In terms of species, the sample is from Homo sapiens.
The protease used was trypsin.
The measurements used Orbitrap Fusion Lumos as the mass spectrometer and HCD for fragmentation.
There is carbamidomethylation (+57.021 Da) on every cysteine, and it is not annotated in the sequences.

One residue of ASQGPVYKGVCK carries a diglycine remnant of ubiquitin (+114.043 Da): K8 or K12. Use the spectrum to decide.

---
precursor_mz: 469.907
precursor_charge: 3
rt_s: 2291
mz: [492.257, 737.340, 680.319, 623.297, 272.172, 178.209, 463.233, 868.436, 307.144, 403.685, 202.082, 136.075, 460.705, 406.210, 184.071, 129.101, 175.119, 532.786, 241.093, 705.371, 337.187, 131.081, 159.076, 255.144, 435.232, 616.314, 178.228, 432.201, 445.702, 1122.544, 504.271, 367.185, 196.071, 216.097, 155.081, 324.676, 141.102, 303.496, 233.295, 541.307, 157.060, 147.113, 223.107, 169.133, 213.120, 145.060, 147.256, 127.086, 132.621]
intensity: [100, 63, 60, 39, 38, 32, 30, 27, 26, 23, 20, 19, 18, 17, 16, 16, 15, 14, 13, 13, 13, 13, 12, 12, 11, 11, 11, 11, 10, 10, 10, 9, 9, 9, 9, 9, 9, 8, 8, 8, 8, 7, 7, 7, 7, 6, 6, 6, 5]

Answer: K8 (ASQGPVYK(+114.04)GVCK). The evidence from y2 at 307.144, y3 at 406.210 and y4 at 463.233 fits K8 and not K12.

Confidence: almost certain, 99%
Fragment assignments:
y1 +K: 147.11
y2 +C: 307.14
y3 +V: 406.21
y4 +G: 463.23
y5 +K(+114.04): 705.37
y6 +Y: 868.44
y8++ +PV: 532.79
b2 +AS: 159.08
y1-H2O: 129.10
a2: 131.08
Imm-Y: 136.08
Further peaks fit a co-eluting peptide: GGSGGMGYPR, 2+, precursor 469.71. Ions: y1 175.12, b3 202.08, y2 272.17, y3 435.23, y4 492.26, y5 623.30, y6 680.32, y7 737.34